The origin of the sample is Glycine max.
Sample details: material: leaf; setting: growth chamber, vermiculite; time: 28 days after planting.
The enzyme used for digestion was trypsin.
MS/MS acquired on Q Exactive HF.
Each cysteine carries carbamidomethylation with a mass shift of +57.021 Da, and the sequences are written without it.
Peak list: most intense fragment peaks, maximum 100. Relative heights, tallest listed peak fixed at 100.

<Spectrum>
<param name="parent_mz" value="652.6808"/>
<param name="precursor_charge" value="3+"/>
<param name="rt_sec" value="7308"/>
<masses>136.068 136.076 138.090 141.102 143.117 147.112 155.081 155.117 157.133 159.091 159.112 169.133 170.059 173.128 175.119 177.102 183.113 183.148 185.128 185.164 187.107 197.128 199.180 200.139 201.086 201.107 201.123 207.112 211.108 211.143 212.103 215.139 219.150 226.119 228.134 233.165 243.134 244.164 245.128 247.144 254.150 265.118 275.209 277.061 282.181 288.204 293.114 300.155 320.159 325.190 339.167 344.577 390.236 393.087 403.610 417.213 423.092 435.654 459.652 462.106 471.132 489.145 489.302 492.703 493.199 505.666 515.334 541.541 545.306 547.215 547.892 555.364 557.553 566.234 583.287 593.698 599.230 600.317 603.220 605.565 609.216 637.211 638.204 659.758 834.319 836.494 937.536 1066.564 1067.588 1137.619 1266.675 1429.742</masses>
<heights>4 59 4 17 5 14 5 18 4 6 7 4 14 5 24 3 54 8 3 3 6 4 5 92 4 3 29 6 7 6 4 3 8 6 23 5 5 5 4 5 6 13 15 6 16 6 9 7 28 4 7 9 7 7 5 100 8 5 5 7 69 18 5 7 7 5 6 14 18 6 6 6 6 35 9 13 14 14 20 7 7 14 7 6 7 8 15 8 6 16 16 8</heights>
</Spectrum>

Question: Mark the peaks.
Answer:
y1+ +K	147.112
y2+ +K	275.209
y3+ +D	390.236
y4+ +V	489.302
y7+ +FSL	836.494
y8+ +T	937.536
y9+ +E	1066.564
y10+ +A	1137.619
y11+ +E	1266.675
y12+ +Y	1429.742
b2+ +NI	228.134
y3-NH3++	187.107
b2-NH3+	211.108
a2+	200.139
immonium Y	136.076

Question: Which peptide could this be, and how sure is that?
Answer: NILSVYEAETFSLVDKK
How sure: confident

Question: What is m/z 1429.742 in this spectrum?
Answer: The ion y12+ gives the peak at m/z 1429.742; it corresponds to the last 12 residues (YEAETFSLVDKK), charge 1+.

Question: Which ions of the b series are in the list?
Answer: b2.

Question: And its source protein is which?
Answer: Eukaryotic translation initiation factor 3 subunit B (LOC100817394, I1KJQ5), residues 341 to 357.

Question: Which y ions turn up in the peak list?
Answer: y1, y2, y3, y4, y7, y8, y9, y10, y11 and y12.